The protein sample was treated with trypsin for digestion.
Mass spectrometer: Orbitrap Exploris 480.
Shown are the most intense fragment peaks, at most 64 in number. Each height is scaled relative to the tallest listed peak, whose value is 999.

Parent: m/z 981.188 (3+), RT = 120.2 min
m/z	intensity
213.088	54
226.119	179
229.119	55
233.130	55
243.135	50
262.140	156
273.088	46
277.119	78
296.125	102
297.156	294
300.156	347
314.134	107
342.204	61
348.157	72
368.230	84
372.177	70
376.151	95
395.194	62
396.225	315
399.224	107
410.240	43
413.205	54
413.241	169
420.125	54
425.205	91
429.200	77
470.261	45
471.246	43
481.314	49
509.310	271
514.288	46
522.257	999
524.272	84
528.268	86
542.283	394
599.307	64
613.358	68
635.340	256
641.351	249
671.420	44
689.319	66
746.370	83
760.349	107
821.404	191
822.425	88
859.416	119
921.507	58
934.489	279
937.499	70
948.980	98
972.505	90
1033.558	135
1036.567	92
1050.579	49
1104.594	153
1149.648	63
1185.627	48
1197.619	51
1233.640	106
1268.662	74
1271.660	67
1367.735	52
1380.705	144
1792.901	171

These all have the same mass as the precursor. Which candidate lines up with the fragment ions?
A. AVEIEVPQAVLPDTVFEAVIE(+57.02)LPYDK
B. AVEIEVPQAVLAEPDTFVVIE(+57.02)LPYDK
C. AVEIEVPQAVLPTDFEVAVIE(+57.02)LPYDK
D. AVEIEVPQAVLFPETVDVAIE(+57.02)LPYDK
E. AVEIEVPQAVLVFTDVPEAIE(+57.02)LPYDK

The answer is A, AVEIEVPQAVLPDTVFEAVIE(+57.02)LPYDK. The b and y ions that match come to 18 for A, 15 for B, 16 for C, 15 for D and 14 for E.

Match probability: 0.90
What each peak is: y2 +DK = 262.140, y3 +Y = 425.205, y4 +P = 522.257, y5 +L = 635.340, y6 +E(+57.02) = 821.404, y7 +I = 934.489, y8 +V = 1033.558, y9 +A = 1104.594, y10 +E = 1233.640, y11 +F = 1380.705, y15 = 1792.901, b3 +AVE = 300.156, b4 +I = 413.241, b5 +E = 542.283, b6 +V = 641.351, b9 +PQA = 937.499, b10 +V = 1036.567, b11 +L = 1149.648, b5-H2O = 524.272, a5 = 514.288, a6 = 613.358, internal PD = 213.088, internal PQ = 226.119, internal VE = 229.119, internal EI = 243.135, internal FE = 277.119, internal PDT-H2O = 296.125, internal PQA = 297.156, internal PDT = 314.134, internal VEI = 342.204, internal FEA = 348.157, internal EIE = 372.177, internal PYD = 376.151, internal VPQA = 396.225, internal VIE(+57.02) = 399.224, internal PDTV = 413.205, internal AVIE(+57.02) = 470.261, internal VEIE = 471.246, internal PQAVL = 509.310, internal PDTVFE = 689.319